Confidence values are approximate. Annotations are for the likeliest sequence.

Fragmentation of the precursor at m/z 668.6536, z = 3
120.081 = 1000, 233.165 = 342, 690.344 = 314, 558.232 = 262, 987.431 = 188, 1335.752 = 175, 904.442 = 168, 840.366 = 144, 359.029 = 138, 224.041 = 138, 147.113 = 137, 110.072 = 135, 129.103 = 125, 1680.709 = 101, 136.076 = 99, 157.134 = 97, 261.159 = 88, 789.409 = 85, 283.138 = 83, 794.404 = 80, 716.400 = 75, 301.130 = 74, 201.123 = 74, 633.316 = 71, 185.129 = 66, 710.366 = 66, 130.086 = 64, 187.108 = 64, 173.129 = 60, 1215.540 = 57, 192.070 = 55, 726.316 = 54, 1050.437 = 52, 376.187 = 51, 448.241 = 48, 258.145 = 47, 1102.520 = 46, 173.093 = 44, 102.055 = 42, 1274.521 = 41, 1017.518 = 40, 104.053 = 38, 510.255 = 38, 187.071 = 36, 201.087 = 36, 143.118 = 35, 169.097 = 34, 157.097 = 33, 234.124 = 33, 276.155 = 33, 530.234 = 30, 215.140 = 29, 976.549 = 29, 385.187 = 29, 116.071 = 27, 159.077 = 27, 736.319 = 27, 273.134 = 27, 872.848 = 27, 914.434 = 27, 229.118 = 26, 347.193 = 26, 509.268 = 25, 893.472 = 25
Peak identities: 147.113: y1 +K, 276.155: y2 +E, 347.193: y3 +A, 448.241: y4 +T, 633.316: y7 +GGA, 690.344: y8 +G, 789.409: y9 +V, 904.442: y10 +D, 1017.518: y11 +L, 509.268: y11^2+, 301.130: b2 +HY, 558.232: b5 +GGE[Methyl], 726.316: b7 +PA, 840.366: b8 +N, 987.431: b9 +F, 1215.540: b11 +LD, 129.103: y1-18, 130.086: y1-17, 258.145: y2-18, 273.134: a2, 530.234: a5, 157.097: int(VG), 169.097: int(PA), 173.093: int(AT), 201.087: int(GE[Methyl]), 201.123: int(LD-28), 229.118: int(LD), 233.165: int(FL-28), 261.159: int(FL), 283.138: int(PAN), 376.187: int(FLD), 102.055: imm(E), 110.072: imm(H), 120.081: imm(F), 136.076: imm(Y)
Possible sequences:
- HYGGE[Methyl]PANFLDVGGGATAEK [very likely, 85%]
Formula: C88H130N24O30; Mass error: +0.3 ppm; Explained intensity: 71%; Bonds covered: 13 of 19; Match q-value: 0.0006; Protein: Succinate--CoA ligase [ADP-forming] subunit beta (sucC, P80886); Residues: 278-297; Organism: Bacillus subtilis; Order taken from the database: H1-Y2, G3-E5, P6-A7, G14-A16

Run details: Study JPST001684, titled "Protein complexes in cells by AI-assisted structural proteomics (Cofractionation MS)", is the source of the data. Sample: Bacillus subtilis subsp. subtilis str. 168. Sample conditions: strain: 168. The proteins underwent trypsin digestion. MS instrument: Q Exactive.